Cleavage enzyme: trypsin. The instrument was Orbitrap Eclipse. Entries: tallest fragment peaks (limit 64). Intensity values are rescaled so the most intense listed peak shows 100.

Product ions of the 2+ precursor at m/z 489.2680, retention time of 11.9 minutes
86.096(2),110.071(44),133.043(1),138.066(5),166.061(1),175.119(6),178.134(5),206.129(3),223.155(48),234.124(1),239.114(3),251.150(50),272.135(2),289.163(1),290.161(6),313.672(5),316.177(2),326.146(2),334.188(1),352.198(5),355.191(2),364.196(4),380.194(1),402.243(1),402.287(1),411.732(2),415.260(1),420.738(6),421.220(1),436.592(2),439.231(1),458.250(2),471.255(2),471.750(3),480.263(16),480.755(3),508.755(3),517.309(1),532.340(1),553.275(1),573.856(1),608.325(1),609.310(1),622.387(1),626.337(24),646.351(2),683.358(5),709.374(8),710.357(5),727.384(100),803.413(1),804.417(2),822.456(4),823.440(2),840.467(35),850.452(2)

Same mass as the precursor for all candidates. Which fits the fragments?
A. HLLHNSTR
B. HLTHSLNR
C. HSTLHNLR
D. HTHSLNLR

(B)
The counts of b and y ions that match are 7 for A, 12 for B, 7 for C and 6 for D.

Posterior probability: 0.99
Interpreted peaks:
y1	175.119
y2	289.163
y3	402.243
y5	626.337
y5 2+	313.672
y6	727.384
y6 2+	364.196
y7	840.467
y7 2+	420.738
b2	251.150
b3	352.198
b7	803.413
y2-NH3	272.135
y5-H2O	608.325
y5-NH3	609.310
y6-H2O	709.374
y6-NH3	710.357
y6-H2O 2+	355.191
y7-H2O	822.456
y7-NH3	823.440
y7-H2O 2+	411.732
b3-H2O	334.188
a2	223.155
p-H2O 2+	480.263
p-NH3 2+	480.755
internal TH	239.114
internal THS	326.146
internal LTHS	439.231
imm(L/I)	86.096
imm(H)	110.071